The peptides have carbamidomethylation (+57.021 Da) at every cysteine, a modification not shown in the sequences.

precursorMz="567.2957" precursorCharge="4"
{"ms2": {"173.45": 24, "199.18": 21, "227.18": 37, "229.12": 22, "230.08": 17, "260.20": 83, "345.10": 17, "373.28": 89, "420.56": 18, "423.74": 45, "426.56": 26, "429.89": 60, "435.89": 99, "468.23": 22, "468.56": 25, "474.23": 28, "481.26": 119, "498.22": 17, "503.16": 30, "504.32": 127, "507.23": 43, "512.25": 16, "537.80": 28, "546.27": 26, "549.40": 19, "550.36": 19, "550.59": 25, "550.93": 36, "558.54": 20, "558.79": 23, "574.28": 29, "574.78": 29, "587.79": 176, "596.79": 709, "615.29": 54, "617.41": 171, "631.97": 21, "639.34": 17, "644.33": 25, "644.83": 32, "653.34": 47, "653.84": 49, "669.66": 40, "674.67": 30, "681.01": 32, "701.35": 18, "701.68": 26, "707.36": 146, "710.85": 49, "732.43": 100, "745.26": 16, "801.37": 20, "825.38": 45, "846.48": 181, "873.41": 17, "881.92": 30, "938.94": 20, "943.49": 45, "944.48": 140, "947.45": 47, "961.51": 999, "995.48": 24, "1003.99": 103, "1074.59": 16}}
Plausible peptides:
* IITHPN[-17.0265]FNGNTLDNDIMLIK - outside chance
* IITHPNFN[-17.0265]GNTLDNDIMLIK - outside chance
* IITHPNFNGN[-17.0265]TLDNDIMLIK - outside chance
Positional isomers that this scan does not fully resolve.
What each peak is for the leading candidate: 260.20 y2 | 373.28 y3 | 504.32 y4 | 617.41 y5 | 732.43 y6 | 846.48 y7 | 423.74 y7 2+ | 961.51 y8 | 481.26 y8 2+ | 1074.59 y9 | 537.80 y9 2+ | 227.18 b2 | 546.27 b10 2+ | 596.79 b11 2+ | 653.34 b12 2+ | 710.85 b13 2+ | 825.38 b15 2+ | 881.92 b16 2+ | 947.45 b17 2+ | 1003.99 b18 2+ | 943.49 y8-H2O | 944.48 y8-NH3 | 587.79 b11-H2O 2+ | 644.33 b12-H2O 2+ | 873.41 b16-NH3 2+ | 938.94 b17-NH3 2+ | 995.48 b18-NH3 2+ | 199.18 a2 | 229.12 int. LD | 230.08 int. DN | 345.10 int. DND | 644.83 b12-H2O 2+ isotope | 653.84 b12 2+ isotope

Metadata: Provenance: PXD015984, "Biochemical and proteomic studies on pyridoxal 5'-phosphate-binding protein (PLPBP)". Species: Homo sapiens. Sample conditions: treatment: DSSO cross-linking. The protease used was trypsin. Tandem mass spectra were obtained on Orbitrap Fusion ETD by means of CID fragmentation.